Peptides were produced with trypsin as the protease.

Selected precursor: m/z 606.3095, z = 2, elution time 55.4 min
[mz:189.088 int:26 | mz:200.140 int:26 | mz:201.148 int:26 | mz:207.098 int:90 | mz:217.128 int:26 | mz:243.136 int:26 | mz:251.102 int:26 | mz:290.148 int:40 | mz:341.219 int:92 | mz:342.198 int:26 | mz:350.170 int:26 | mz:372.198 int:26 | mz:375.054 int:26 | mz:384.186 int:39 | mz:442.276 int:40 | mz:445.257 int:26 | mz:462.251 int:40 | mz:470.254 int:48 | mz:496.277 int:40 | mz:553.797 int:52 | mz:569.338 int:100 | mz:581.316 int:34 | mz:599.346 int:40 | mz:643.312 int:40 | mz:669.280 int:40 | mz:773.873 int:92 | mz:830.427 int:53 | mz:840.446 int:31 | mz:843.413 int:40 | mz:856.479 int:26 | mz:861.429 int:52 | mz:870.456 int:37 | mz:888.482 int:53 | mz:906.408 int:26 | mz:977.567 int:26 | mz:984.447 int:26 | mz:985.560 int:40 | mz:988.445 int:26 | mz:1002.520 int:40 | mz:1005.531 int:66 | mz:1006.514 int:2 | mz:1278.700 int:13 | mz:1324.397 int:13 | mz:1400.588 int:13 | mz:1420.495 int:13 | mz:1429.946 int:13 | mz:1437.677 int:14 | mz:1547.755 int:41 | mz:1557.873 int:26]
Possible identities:
1) NLLEVSSYVTS (fairly high)
Monoisotopic mass: 1210.6081 Da | Share of listed intensity explained: 26% | Cleavages seen: 4 of 10 | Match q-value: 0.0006 | Stretches of unproven order: N1-L3, S6-V9, T10-S11
Ion assignments: 207.098 y2, 341.219 b3, 470.254 b4, 569.338 b5, 1005.531 b9, 189.088 y2-H2O, 200.140 a2, 350.170 SYV internal